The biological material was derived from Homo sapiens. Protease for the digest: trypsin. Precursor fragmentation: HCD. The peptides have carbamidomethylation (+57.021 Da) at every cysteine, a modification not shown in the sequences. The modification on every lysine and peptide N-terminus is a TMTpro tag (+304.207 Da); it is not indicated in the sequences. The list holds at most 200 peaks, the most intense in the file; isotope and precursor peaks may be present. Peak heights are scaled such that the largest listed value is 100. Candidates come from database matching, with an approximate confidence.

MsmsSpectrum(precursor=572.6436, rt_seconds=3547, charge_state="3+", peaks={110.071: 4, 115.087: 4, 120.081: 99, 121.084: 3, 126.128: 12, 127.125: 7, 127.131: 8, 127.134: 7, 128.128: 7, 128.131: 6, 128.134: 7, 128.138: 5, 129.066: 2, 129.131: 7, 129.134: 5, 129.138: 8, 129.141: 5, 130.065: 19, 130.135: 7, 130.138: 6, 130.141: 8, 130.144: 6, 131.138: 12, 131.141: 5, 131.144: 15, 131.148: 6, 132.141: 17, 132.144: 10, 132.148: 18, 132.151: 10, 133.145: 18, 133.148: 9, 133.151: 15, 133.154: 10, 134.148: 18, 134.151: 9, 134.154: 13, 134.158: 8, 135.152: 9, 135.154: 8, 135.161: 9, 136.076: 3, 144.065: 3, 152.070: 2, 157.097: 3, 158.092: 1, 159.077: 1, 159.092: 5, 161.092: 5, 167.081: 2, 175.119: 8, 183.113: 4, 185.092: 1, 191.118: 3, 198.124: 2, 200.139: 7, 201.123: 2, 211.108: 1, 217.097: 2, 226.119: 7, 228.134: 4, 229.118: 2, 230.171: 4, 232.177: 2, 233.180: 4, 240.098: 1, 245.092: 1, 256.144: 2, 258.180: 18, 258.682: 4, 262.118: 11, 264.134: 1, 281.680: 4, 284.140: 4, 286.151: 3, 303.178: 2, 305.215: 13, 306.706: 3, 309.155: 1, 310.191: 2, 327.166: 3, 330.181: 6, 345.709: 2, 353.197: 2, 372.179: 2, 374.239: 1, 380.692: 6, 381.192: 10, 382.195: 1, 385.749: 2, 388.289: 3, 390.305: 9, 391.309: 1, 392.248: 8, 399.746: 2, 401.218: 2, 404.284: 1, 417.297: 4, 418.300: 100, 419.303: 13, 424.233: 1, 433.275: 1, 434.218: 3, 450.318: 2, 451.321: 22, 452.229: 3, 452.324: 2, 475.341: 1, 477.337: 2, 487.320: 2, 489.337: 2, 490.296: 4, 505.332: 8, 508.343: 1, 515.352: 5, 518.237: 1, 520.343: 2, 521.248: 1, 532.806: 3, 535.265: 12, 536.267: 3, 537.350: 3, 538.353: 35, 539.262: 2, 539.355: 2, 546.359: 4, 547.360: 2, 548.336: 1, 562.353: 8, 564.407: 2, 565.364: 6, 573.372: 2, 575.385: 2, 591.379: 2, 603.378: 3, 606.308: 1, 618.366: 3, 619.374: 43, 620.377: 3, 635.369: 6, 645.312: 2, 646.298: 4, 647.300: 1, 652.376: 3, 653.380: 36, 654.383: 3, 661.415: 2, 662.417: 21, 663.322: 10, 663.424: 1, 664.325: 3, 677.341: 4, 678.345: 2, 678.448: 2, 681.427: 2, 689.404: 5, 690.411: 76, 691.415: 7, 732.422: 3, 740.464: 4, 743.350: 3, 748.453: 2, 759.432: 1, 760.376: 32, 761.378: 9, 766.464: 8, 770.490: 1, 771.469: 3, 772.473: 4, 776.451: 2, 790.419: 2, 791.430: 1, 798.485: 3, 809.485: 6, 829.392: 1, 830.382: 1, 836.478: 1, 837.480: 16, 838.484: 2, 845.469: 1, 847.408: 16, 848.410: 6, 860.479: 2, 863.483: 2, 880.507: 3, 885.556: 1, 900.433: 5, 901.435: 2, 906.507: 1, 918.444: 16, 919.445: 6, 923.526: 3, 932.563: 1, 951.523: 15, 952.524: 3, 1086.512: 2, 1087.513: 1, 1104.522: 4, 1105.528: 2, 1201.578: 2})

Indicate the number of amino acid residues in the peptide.
A total of 12 residues.

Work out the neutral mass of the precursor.
It is 1714.909 Da, since (m/z − 1.00728) × 3 gives that value.

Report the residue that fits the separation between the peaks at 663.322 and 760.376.
Taking the difference yields 97.054, in agreement with proline (P), residue mass 97.053.

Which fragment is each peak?
175.119 y1; 303.178 y2; 434.218 y3; 535.265 y4; 663.322 y5; 760.376 y6; 380.692 y6²⁺; 847.408 y7; 918.444 y8; 1104.522 y9; 1201.578 y10; 418.300 b1; 515.352 b2; 798.485 b4; 158.092 y1-NH3; 286.151 y2-NH3; 518.237 y4-NH3; 645.312 y5-H2O; 646.298 y5-NH3; 743.350 y6-NH3; 372.179 y6-NH3²⁺; 829.392 y7-H2O; 830.382 y7-NH3; 900.433 y8-H2O; 1086.512 y9-H2O; 390.305 a1; 770.490 a4; 309.155 int(PQT-H2O); 327.166 int(PQT); 381.192 int(PPW); 452.229 int(PPWA); 539.262 int(PPWAS); 159.092 imm W; 305.215 tag ion; 126.128 reporter ion; 127.125 reporter ion; 127.131 reporter ion; 127.134 reporter ion; 128.128 reporter ion; 128.131 reporter ion; 128.134 reporter ion; 128.138 reporter ion; 129.131 reporter ion; 129.134 reporter ion; 129.138 reporter ion; 129.141 reporter ion; 130.135 reporter ion; 130.138 reporter ion; 130.141 reporter ion; 130.144 reporter ion; 131.138 reporter ion; 131.141 reporter ion; 131.144 reporter ion; 131.148 reporter ion; 132.141 reporter ion; 132.144 reporter ion; 132.148 reporter ion; 132.151 reporter ion; 133.145 reporter ion; 133.148 reporter ion; 133.151 reporter ion; 133.154 reporter ion; 134.148 reporter ion; 134.151 reporter ion; 134.154 reporter ion; 134.158 reporter ion; 135.152 reporter ion; 135.154 reporter ion; 135.161 reporter ion; 382.195 int(PPW)+i; 391.309 a1+i; 419.303 b1+i; 536.267 y4+i; 647.300 y5-NH3+i; 664.325 y5+i; 761.378 y6+i; 848.410 y7+i; 901.435 y8-H2O+i; 919.445 y8+i; 1087.513 y9-H2O+i; 1105.528 y9+i

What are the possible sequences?
LPPWASPQTMQR
Confidence: high